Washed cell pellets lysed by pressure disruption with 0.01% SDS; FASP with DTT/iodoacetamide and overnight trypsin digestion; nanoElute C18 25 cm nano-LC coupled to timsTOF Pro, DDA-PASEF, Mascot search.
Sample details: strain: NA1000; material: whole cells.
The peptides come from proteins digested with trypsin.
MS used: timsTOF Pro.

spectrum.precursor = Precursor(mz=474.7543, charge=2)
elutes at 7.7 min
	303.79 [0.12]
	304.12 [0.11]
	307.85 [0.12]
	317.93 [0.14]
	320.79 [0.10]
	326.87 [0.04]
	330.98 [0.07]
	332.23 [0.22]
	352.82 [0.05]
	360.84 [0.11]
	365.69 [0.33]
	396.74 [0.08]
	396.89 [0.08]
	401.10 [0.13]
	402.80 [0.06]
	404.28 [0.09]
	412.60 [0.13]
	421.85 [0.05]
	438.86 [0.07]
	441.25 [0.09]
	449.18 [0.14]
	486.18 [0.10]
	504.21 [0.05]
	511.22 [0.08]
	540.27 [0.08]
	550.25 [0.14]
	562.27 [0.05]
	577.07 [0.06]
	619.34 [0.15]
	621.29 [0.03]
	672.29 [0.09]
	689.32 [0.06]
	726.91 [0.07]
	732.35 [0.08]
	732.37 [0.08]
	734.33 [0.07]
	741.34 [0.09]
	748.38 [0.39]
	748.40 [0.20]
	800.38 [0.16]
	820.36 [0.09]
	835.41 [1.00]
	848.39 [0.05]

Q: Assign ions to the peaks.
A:
SES internal: 304.12
y(3): 332.23
y(7)-H2O++: 365.69
y(6): 619.34
y(7): 748.38
y(8): 835.41

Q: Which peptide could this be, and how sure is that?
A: LSESEAGKK, 98%